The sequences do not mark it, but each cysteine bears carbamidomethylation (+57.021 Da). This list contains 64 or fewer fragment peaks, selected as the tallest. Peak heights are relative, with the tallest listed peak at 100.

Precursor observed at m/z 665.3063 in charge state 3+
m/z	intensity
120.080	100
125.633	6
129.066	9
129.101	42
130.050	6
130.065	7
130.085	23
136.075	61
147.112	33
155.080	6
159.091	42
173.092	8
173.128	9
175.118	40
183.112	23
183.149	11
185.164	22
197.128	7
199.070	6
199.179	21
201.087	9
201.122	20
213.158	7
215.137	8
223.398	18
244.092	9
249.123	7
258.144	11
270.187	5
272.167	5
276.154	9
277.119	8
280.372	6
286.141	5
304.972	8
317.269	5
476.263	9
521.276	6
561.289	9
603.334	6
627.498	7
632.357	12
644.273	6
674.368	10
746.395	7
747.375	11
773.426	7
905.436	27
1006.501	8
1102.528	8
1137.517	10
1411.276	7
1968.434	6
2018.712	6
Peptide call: EAENVWQMTGTDGVMVAR (high, 90%)
Mods: none
Theoretical neutral mass: 1992.9033 Da
Precursor mass error: -3.1 ppm
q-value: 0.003
Source protein: tRNA-dihydrouridine(20a/20b) synthase [NAD(P)+]-like (Dus4l, Q32M08)
Protein positions: 224-241
Taxon: Mus musculus
Measured neutral mass: 1992.897 Da
Fragment assignments:
y1 +R	175.118
y4 +MVA	476.263
y6 +GV	632.357
y7 +D	747.375
y9 +GT	905.436
y10 +T	1006.501
y11 +M	1137.517
b2 +EA	201.087
a2	173.092
imm. W	159.091

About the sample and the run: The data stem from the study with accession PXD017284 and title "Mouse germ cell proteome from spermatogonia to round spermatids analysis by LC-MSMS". The sample analysed here came from Mus musculus. The sample: material: male germ cells; fraction: fraction 1. Enzyme: trypsin. Acquired on Q Exactive HF with HCD.